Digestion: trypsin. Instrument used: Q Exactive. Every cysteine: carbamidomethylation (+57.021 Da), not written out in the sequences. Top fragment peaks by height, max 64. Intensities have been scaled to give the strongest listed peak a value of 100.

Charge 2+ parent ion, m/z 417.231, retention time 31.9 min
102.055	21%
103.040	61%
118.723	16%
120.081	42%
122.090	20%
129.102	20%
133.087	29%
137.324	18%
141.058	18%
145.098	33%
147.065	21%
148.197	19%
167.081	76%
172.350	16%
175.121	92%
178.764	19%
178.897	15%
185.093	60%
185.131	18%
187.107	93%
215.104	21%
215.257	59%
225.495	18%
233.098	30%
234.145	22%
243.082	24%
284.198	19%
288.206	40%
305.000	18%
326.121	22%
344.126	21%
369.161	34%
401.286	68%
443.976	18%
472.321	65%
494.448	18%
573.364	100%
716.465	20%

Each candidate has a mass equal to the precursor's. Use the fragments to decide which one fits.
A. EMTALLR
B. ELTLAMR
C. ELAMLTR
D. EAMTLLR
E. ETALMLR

A; EMTALLR. Matched fragment ions of the b and y series: 5 for A, 1 for B, 1 for C, 3 for D and 2 for E.

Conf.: almost certain, 98%
Fragment matches: a1 102.055; y1 175.121; a2 233.098; b2-H2O 243.082; y2 288.206; b3-H2O 344.126; y3 401.286; y4 472.321; y5 573.364